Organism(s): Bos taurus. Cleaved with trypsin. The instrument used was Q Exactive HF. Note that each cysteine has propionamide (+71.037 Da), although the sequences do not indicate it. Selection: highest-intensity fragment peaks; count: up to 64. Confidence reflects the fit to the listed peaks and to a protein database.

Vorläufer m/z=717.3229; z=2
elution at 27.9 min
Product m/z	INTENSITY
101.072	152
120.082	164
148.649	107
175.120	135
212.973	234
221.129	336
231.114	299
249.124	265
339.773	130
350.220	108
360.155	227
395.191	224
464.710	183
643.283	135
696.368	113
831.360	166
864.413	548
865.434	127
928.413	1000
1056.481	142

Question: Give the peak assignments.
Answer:
175.120  y1+
643.283  y5+
831.360  y7+
928.413  y8+
464.710  y8++
1056.481  y9+
249.124  b2+
864.413  y8-CH4SO+
231.114  b2-H2O+
360.155  b3-H2O+
221.129  a2+
101.072  immonium Q
120.082  immonium F

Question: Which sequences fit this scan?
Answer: FTEQPSTM(ox)SYAR, probability 99%

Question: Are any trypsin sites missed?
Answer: No missed cleavages.

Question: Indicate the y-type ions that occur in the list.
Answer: y1, y5, y7, y8 and y9.